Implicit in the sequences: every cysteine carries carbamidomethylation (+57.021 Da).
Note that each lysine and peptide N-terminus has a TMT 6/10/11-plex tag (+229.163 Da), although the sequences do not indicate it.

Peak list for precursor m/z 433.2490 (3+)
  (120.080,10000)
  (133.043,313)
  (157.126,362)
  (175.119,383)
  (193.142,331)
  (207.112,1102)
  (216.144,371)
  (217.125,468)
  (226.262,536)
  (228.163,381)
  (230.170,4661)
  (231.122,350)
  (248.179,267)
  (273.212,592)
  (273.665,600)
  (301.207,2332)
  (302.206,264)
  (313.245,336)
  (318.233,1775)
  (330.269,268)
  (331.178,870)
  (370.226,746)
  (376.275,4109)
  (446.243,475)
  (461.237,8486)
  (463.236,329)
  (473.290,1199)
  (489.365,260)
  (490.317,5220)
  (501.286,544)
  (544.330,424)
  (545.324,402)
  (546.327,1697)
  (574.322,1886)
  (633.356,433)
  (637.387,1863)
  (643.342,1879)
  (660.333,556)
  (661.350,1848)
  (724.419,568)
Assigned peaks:
- imm. F, 120.080
- imm. C(cam), 133.043
- intact tag, 230.170
- a1+, 273.212
- b1+, 301.207
- y1+, 376.275
- b2+, 461.237
- y2-NH3+, 473.290
- y2+, 490.317
- a3+, 546.327
- b3+, 574.322
- a4+, 633.356
- y3+, 637.387
- b4-H2O+, 643.342
- b4+, 661.350
- y4+, 724.419
Sequence: ACISFNK
Assignment confidence: 0.99
Modifications: only the fixed ones
Calculated mass: 1296.7266 Da
Mass error: -1.1 ppm
Explained intensity: 79%
Cleavages seen: 6 of 6
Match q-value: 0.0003
From protein: RNA polymerase-associated protein CTR9 homolog (CTR9, Q6PD62)
Observed mass: 1296.725 Da
Residues whose order the peaks leave open: none

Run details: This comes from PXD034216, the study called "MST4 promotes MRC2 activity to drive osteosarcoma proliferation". Sample species: Homo sapiens. Sample details: strain: SaOS-2; material: osteosarcoma cells; tmt mix: MST4 overexpression and empty vector control, three replicates each. Digest: trypsin. Acquisition details: instrument Orbitrap Fusion, fragmentation HCD.